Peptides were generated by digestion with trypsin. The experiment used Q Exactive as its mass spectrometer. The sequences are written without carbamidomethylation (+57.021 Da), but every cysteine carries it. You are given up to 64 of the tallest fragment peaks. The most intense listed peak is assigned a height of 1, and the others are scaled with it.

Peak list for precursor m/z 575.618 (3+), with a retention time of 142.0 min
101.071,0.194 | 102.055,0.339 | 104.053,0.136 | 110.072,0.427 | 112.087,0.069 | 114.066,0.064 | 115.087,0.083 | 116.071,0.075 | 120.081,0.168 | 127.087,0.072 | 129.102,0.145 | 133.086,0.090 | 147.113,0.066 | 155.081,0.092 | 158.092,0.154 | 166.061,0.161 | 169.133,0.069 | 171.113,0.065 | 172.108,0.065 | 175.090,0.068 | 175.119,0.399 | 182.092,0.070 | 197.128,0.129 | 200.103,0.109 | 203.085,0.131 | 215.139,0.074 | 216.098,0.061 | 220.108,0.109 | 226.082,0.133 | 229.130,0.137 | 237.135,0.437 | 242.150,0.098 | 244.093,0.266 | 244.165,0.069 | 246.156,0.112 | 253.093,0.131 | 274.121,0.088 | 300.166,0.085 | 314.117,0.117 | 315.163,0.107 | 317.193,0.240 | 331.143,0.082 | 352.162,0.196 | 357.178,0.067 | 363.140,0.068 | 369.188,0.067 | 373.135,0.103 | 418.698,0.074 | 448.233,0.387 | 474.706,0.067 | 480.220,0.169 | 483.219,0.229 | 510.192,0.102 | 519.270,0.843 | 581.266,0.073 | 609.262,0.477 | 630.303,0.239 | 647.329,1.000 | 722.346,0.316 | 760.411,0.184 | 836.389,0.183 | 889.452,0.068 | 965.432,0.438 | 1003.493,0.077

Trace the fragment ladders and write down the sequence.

Precursor m/z = 575.618, charge = 3+, neutral mass = 1723.832 Da.

y-ion ladder, read starting at the C-terminus, from H2O plus a proton (19.018):
y1 175.119: +156.101 = R
y2 246.156: +71.037 = A
y3 317.193: +71.037 = A
y4 448.233: +131.040 = M
y5 519.270: +71.037 = A
y6 647.329: +128.059 = Q
y7 760.411: +113.082 = L/I
y8 889.452: +129.041 = E
y9 1003.493: +114.041 = N
Whole peptide (MH+) minus the last y ion: 721.35 = residues not identified by this step

b ladder, starting at 1.007 for a proton, read from the N-terminus:
b2 237.135: +236.128 = perhaps H + V (order unknown)
b3 352.162: +115.027 = D
b4 480.220: +128.058 = Q
b5 609.262: +129.042 = E
b6 722.346: +113.084 = L/I
b7 836.389: +114.043 = N
b8 965.432: +129.043 = E

Combined: [236.128]DQELNELQAMAAR. These steps give only the mass of each gap. L = Leu or Ile.

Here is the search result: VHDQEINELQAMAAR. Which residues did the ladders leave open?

VH accounts for the 236.128 gap (calc. 236.127).
The peptide's calculated mass is 1723.831 Da.

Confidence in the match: 99%
Interpreted peaks:
101.071: immonium Q
102.055: immonium E
104.053: immonium M
110.072: immonium H
112.087: immonium R-NH3
158.092: y1-NH3
172.108: internal QA-CO
175.090: internal AM-CO
175.119: y1
200.103: internal QA
203.085: internal AM
216.098: internal DQ-CO
229.130: y2-NH3
237.135: b2
242.150: internal LQ
244.093: internal DQ
246.156: y2
253.093: internal HD
274.121: internal AMA
300.166: y3-NH3
317.193: y3
331.143: internal QAM
352.162: b3
357.178: internal EIN
373.135: internal DQE
418.698: b7 2+
448.233: y4
474.706: b8-NH3 2+
480.220: b4
483.219: b8 2+
510.192: internal HDQE
519.270: y5
581.266: a5
609.262: b5
630.303: y6-NH3
647.329: y6
722.346: b6
760.411: y7
836.389: b7
889.452: y8
965.432: b8
1003.493: y9